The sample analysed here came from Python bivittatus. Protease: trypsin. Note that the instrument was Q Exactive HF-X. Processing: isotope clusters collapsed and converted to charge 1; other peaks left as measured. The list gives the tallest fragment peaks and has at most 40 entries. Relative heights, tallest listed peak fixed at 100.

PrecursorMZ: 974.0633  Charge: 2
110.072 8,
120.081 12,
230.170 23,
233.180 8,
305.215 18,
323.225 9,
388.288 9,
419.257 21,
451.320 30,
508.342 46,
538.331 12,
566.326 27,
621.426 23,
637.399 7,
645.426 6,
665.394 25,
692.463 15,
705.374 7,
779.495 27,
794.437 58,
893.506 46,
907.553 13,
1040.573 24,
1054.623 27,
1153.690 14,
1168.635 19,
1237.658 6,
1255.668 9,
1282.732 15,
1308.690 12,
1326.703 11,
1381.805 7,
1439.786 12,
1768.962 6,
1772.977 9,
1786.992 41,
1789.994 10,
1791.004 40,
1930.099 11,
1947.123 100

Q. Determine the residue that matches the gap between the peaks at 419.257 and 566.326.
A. The two peaks differ by 147.069; this matches phenylalanine (F), residue mass 147.068.

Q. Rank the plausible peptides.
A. [TMTpro]-NFVEVFQSALGK[TMTpro], near certain, 99%

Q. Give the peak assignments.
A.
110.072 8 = ?,
120.081 12 = imm F,
230.170 23 = ?,
233.180 8 = ?,
305.215 18 = intact tag,
323.225 9 = ?,
388.288 9 = ?,
419.257 21 = b1,
451.320 30 = y1,
508.342 46 = y2,
538.331 12 = a2,
566.326 27 = b2,
621.426 23 = y3,
637.399 7 = a3,
645.426 6 = ?,
665.394 25 = b3,
692.463 15 = y4,
705.374 7 = ?,
779.495 27 = y5,
794.437 58 = b4,
893.506 46 = b5,
907.553 13 = y6,
1040.573 24 = b6,
1054.623 27 = y7,
1153.690 14 = y8,
1168.635 19 = b7,
1237.658 6 = b8-18,
1255.668 9 = b8,
1282.732 15 = y9,
1308.690 12 = b9-18,
1326.703 11 = b9,
1381.805 7 = y10,
1439.786 12 = b10,
1768.962 6 = ?,
1772.977 9 = ?,
1786.992 41 = ?,
1789.994 10 = ?,
1791.004 40 = ?,
1930.099 11 = ?,
1947.123 100 = p

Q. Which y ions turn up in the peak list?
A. y1, y2, y3, y4, y5, y6, y7, y8, y9 and y10.

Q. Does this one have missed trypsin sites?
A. No missed sites.

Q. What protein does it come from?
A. Sushi, von Willebrand factor type A, EGF and pentraxin domain-containing protein 1 isoform X1 (LOC103065271, A0A9F5N5X3), residues 584 to 595.